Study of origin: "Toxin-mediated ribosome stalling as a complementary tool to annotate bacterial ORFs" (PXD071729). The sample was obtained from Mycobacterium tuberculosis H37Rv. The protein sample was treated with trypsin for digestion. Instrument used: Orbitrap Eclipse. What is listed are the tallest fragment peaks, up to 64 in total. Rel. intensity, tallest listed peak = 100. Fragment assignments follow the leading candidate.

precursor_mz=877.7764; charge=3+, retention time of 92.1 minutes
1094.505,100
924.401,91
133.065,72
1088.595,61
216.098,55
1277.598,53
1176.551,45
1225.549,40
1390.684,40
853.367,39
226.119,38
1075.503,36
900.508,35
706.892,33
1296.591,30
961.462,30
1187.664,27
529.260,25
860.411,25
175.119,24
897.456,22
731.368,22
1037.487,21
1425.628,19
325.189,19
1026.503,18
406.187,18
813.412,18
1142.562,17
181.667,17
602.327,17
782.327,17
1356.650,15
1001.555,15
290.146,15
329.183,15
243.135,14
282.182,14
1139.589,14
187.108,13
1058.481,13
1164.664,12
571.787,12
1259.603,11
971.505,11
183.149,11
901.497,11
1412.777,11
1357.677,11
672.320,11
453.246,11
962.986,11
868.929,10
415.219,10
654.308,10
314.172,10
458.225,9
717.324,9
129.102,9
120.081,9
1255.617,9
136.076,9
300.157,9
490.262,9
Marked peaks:
y1 +R: 175.12
y2 +D: 290.15
y5 +QAL: 602.33
y6 +E: 731.37
y7 +E: 860.41
y8 +T: 961.46
y9 +N: 1075.50
y10 +T: 1176.55
y11 +T: 1277.60
y12 +L: 1390.68
b2 +VS: 187.11
b4 +LD: 415.22
b10: 971.51
b12 +NG: 1142.56
y9-NH3: 1058.48
y18-NH3++: 962.99
b3-H2O: 282.18
b7-H2O: 672.32
internal ALD: 300.16
internal PIANG: 453.25
Peptide: VSLDSSTPIANGVLTTNTEEQALDR
Match confidence: confident
Mods: none; Elemental formula: C109H183N31O44; Precursor error: +1.5 ppm; Matched intensity: 29%; Protein: 6,7-dimethyl-8-ribityllumazine synthase (ribH, P9WHE9); Species: Mycobacterium tuberculosis; Order taken from the database: V1-S2, L3-D4, S5-A10, N11-G12, Q21-L23